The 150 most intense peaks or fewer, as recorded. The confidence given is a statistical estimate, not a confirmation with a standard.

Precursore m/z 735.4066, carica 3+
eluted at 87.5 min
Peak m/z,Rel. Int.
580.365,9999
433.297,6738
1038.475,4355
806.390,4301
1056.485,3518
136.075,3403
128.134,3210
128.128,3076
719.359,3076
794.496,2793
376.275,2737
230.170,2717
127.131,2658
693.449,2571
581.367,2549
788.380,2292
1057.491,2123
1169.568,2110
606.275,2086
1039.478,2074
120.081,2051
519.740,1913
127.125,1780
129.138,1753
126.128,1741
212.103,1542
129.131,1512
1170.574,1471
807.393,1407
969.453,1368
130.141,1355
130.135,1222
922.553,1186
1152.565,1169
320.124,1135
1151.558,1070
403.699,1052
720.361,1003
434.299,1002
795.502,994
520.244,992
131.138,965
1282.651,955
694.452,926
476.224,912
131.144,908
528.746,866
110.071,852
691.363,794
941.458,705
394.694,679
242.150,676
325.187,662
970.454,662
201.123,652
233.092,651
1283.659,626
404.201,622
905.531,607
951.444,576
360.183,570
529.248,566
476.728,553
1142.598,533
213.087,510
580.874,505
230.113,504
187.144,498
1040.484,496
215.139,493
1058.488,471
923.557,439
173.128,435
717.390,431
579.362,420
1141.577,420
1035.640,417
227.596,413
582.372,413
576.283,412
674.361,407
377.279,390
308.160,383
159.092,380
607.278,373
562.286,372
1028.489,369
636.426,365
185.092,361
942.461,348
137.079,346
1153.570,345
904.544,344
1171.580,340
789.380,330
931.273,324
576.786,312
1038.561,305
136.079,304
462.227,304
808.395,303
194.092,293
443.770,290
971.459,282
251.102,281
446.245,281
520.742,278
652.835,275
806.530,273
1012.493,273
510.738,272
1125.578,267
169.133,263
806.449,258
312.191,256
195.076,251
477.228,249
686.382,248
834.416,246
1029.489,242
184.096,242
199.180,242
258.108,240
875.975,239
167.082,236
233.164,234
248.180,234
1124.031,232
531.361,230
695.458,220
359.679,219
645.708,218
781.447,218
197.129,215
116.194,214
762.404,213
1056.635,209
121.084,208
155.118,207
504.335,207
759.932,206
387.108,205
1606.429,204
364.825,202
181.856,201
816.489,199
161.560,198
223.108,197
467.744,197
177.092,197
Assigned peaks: 376.275 is y1 +K(+229.16), 433.297 is y2 +G, 580.365 is y3 +F, 693.449 is y4 +L, 794.496 is y5 +T, 922.553 is y6 +Q, 1035.640 is y7 +L, 446.245 is b2 +(+229.16)-DT, 606.275 is b3 +C(+57.02), 719.359 is b4 +L, 806.390 is b5 +S, 969.453 is b6 +Y, 1056.485 is b7 +S, 1169.568 is b8 +L, 1282.651 is b9 +L, 904.544 is y6-18, 905.531 is y6-17, 788.380 is b5-18, 951.444 is b6-18, 1038.475 is b7-18, 1151.558 is b8-18, 691.363 is a4, 941.458 is a6, 1028.489 is a7, 1141.577 is a8, 173.128 is internal LS-28, 187.144 is internal TL-28, 197.129 is internal TL-18, 201.123 is internal LS, 212.103 is internal QT-18, 215.139 is internal TL, 223.108 is internal SY-28, 230.113 is internal QT, 233.092 is internal SY-18, 242.150 is internal LQ, 251.102 is internal SY, 120.081 is imm(F), 136.075 is imm(Y), 230.170 is cleaved tag, 126.128 is reporter ion, 127.125 is reporter ion, 127.131 is reporter ion, 128.128 is reporter ion, 128.134 is reporter ion, 129.131 is reporter ion, 129.138 is reporter ion, 130.135 is reporter ion, 130.141 is reporter ion, 131.138 is reporter ion, 131.144 is reporter ion, 121.084 is imm(F) iso1, 137.079 is imm(Y) iso1, 377.279 is y1 iso1, 434.299 is y2 iso1, 581.367 is y3 iso1, 582.372 is y3 iso2, 607.278 is b3 iso1, 694.452 is y4 iso1, 695.458 is y4 iso2, 720.361 is b4 iso1, 789.380 is b5-18 iso1, 795.502 is y5 iso1, 807.393 is b5 iso1, 808.395 is b5 iso2, 923.557 is y6 iso1, 942.461 is a6 iso1, 970.454 is b6 iso1, 971.459 is b6 iso2, 1029.489 is a7 iso1, 1039.478 is b7-18 iso1, 1040.484 is b7-18 iso2, 1057.491 is b7 iso1, 1058.488 is b7 iso2, 1152.565 is b8-18 iso1, 1153.570 is b8-18 iso2, 1170.574 is b8 iso1, 1171.580 is b8 iso2, 1283.659 is b9 iso1
Hits:
1) (+229.16)-DTC(+57.02)LSYSLLQTLFGK(+229.16) - high, 99%
Mods: a TMT 6/10/11-plex tag on the N-terminus, carbamidomethylation on C3 and a TMT 6/10/11-plex tag on K15 | Formula: C94[13C]8H164N20[15N]2O29S | Monoisotopic mass: 2203.1964 Da | Error: +0.7 ppm | Source protein: UDP-glucuronosyltransferase (Ugt2b35, Q8BJL9) | Protein positions: 104-118 | Protein's organism: Mus musculus | Order taken from the database: D1-T2

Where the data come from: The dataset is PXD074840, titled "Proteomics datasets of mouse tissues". Species: Mus musculus. Conditions of this sample: strain: C57BL/6N; sex: male and female mixed in TMT set. Digestion of the proteins employed trypsin. Mass spectrometer: Orbitrap Exploris 240. Fragmentation method: HCD.